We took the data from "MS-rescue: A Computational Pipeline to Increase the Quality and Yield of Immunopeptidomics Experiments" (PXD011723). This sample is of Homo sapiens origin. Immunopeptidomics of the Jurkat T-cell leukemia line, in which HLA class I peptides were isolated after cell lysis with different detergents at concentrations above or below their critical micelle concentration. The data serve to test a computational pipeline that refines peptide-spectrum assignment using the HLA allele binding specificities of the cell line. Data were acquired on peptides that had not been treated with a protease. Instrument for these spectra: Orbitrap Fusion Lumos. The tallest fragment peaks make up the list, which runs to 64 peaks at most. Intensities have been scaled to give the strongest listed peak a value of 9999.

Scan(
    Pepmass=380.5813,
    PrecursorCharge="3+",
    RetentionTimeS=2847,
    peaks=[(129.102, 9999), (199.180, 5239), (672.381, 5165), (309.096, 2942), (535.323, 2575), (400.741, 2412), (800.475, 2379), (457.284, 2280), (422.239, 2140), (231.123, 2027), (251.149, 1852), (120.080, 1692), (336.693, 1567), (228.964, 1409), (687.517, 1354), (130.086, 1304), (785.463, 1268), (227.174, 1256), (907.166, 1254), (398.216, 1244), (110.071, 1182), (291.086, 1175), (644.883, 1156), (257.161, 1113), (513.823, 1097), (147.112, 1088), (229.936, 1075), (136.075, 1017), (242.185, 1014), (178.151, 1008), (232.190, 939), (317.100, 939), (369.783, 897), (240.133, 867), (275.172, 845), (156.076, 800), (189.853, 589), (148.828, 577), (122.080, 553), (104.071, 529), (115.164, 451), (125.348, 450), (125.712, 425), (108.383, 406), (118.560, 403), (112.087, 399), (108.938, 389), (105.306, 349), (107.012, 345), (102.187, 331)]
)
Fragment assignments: 147.112 (y1 +K); 275.172 (y2 +Q); 422.239 (y3 +F); 535.323 (y4 +L); 672.381 (y5 +H); 336.693 (y5(2+)); 800.475 (y6 +K); 400.741 (y6(2+)); 457.284 (y7(2+) +L); 513.823 (y8(2+) +L); 227.174 (b2 +LL); 129.102 (y1-H2O); 130.086 (y1-NH3); 257.161 (y2-H2O); 199.180 (a2); 242.185 (internal LK); 251.149 (internal HL); 398.216 (internal HLF); 110.071 (imm. H); 120.080 (imm. F)
Rank 1: LLLKHLFQK, 99%
Molecular formula: C56H94N14O11 | Error: -0.5 ppm | Share of listed intensity explained: 64% | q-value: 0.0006 | Source protein: Serine/threonine-protein phosphatase 6 regulatory subunit 3 (PPP6R3, Q5H9R7) | Position in protein: 422-430 | Species: Homo sapiens | Precursor neutral mass: 1138.722 Da | Stretches of unproven order: none